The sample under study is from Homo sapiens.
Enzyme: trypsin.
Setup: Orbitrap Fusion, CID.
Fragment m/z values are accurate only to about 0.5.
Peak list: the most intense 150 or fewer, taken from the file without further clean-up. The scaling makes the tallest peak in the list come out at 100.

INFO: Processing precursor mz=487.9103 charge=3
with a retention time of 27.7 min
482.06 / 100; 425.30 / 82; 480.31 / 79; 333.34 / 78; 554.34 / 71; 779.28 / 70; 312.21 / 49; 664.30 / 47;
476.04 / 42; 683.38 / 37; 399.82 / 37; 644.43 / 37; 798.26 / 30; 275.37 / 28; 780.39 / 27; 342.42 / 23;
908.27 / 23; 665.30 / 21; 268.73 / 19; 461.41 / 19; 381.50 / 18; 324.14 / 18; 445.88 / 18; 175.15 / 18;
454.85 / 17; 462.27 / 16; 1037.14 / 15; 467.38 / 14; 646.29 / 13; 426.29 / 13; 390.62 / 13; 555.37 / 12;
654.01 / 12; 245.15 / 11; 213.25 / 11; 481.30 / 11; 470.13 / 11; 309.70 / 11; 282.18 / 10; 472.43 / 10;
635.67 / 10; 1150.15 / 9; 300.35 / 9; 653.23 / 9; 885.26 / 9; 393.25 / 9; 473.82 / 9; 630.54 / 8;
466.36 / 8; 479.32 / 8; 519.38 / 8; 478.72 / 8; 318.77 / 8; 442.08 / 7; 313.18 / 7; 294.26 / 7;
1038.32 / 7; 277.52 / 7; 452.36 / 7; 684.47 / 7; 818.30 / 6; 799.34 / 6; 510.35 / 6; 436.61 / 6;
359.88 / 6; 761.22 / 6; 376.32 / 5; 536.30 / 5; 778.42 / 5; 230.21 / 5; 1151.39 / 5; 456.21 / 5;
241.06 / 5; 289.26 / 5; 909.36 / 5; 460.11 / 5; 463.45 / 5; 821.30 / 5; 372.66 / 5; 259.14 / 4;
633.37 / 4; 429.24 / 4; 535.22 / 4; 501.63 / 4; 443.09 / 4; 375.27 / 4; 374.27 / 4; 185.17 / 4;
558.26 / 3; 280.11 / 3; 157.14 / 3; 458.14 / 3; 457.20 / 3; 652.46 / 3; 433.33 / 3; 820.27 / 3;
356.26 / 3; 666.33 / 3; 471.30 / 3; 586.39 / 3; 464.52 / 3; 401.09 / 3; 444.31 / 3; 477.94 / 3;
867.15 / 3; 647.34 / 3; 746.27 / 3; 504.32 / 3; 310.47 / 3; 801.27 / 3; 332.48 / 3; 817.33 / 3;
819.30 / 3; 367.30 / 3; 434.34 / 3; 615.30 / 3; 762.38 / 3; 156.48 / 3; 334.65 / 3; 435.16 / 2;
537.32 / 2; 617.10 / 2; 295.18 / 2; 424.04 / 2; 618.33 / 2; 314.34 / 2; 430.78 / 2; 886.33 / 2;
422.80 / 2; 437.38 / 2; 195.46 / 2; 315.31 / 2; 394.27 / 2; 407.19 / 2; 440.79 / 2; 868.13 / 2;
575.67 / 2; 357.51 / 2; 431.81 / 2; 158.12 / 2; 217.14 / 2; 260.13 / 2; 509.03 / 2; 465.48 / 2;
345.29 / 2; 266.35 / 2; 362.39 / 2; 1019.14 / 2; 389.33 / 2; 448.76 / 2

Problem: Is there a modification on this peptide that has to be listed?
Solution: Yes. Modification list: a TMT 6/10/11-plex tag on the N-terminus.

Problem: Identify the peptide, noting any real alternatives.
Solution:
1. (+229.16)-YSPSDEELHR, near certain

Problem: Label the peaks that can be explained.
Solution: 175.15 y1, 213.25 y3++, 312.21 y2, 342.42 y5++, 390.62 b5++ or y6-H2O++, 393.25 b1, 394.27 b1 13C, 399.82 y6++, 425.30 y3, 426.29 y3 13C, 445.88 b6-H2O++, 454.85 b6++, 480.31 b2, 481.30 b2 13C, 482.06 p-H2O+++, 519.38 b7++, 536.30 y4-H2O, 554.34 y4, 555.37 y4 13C, 644.43 b9++, 646.29 b4-H2O, 647.34 b4-H2O 13C, 664.30 b4, 665.30 b4 13C, 683.38 y5, 684.47 y5 13C, 779.28 b5, 780.39 b5 13C, 798.26 y6, 799.34 y6 13C

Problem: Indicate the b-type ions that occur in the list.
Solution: b1, b2, b4, b5, b6, b7 and b9.

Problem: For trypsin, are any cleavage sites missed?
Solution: There are none.

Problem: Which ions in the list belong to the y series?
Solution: y1, y2, y3, y4, y5 and y6.

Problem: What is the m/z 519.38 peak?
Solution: m/z 519.38 represents b7++, namely the first 7 residues (YSPSDEE), charge 2+.